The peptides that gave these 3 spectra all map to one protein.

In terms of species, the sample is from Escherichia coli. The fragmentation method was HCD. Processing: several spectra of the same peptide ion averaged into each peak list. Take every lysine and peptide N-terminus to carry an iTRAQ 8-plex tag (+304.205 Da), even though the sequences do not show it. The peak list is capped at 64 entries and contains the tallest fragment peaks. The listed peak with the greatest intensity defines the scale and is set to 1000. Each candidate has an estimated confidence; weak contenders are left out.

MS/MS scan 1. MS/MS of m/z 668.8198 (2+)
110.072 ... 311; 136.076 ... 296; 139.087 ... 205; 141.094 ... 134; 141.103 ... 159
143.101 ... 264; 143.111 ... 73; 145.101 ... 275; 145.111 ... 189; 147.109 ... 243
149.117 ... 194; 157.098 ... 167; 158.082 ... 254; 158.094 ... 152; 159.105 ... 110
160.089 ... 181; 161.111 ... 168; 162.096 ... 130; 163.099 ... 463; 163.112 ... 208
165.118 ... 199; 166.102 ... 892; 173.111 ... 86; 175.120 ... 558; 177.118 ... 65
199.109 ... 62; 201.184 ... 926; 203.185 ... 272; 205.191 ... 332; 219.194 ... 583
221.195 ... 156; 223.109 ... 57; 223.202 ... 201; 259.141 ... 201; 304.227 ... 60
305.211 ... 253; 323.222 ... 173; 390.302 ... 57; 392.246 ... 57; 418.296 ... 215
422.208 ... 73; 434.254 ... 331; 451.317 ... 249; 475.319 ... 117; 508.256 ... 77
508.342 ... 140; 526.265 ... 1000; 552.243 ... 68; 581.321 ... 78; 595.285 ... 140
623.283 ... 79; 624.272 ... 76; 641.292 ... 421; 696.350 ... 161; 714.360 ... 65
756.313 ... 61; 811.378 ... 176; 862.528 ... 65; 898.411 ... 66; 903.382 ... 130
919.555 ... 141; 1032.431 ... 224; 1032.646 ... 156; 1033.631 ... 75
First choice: EFDN[Deamidated]SYTR
Est. probability: 99%
Assigned peaks: 526.265: y4, 175.120: y1, 641.292: y5, 434.254: b1, 136.076: imm. Y, 305.211: cleaved tag, 259.141: y2-NH3, 811.378: b4, 696.350: b3, 158.094: y1-NH3, 903.382: y7, 623.283: y5-H2O, 581.321: b2, 508.256: y4-H2O, 624.272: y5-NH3, 422.208: y3-NH3, 898.411: b5, 756.313: y6

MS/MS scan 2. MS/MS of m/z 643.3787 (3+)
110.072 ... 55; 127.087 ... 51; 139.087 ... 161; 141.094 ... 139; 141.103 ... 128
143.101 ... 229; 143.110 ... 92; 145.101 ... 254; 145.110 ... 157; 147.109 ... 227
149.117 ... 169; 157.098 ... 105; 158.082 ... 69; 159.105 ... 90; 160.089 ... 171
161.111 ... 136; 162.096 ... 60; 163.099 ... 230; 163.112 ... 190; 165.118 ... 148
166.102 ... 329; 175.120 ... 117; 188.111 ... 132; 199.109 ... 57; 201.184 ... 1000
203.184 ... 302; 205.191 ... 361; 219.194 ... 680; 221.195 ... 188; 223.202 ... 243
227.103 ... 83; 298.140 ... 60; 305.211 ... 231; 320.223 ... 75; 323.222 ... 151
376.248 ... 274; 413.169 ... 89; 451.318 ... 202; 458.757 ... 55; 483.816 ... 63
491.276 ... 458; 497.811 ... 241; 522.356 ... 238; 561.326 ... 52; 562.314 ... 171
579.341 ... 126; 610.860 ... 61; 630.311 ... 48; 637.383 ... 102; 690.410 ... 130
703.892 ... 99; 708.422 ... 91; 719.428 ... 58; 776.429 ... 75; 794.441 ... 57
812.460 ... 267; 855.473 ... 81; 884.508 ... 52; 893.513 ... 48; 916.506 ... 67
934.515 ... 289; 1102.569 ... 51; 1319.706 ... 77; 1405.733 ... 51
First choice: ADAKPEADAK
Est. probability: 99%
Assigned peaks: 491.276: b2, 934.515: y6, 376.248: b1, 497.811: b4^2, 522.356: y2, 305.211: cleaved tag, 451.318: y1, 562.314: b3, 690.410: y4-H2O, 637.383: y3, 703.892: b8^2, 708.422: y4, 413.169: int. PEAD, 916.506: y6-H2O, 610.860: b6^2, 298.140: int. PEA, 719.428: y8^2, 458.757: y6-H2O^2

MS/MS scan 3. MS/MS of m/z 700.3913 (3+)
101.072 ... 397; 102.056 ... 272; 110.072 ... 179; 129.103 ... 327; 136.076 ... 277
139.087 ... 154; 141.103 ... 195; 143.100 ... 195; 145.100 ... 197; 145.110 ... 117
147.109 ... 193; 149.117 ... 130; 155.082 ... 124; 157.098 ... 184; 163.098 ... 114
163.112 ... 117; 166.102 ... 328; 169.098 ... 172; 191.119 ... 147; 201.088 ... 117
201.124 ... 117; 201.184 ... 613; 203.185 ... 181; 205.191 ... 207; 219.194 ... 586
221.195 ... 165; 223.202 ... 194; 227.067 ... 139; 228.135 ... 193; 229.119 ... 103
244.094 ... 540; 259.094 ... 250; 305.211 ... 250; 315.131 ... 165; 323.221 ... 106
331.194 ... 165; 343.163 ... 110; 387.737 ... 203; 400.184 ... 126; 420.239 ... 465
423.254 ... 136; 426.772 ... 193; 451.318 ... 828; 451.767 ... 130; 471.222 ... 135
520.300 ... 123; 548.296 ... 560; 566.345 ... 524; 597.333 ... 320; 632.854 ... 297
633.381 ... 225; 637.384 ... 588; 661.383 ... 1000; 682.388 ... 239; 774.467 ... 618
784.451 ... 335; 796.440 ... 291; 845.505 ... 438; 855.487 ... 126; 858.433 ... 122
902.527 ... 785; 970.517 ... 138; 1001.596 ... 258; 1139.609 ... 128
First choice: DQLIAGVQDAFADK
Est. probability: 99%
Assigned peaks: 661.383: b3, 451.318: y1, 902.527: b6, 774.467: b4, 637.384: y3, 548.296: b2, 244.094: int. QD, 566.345: y2, 420.239: b1, 845.505: b5, 101.072: imm. Q, 784.451: y4, 129.103: int. GV-CO, 1001.596: b7, 305.211: cleaved tag, 633.381: a3, 228.135: int. VQ, 157.098: int. GV, 315.131: int. QDA, 970.517: y6, 400.184: int. GVQD, 855.487: y5, 520.300: a2, 343.163: int. VQD

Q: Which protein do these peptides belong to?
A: FKBP-type peptidyl-prolyl cis-trans isomerase FkpA (fkpA, P45523).

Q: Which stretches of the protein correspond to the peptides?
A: DQLIAGVQDAFADK (77-90), EFDNSYTR (180-187), ADAKPEADAK (254-263).

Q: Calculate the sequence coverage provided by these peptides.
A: They cover 12% of the protein, 32 of its 270 residues.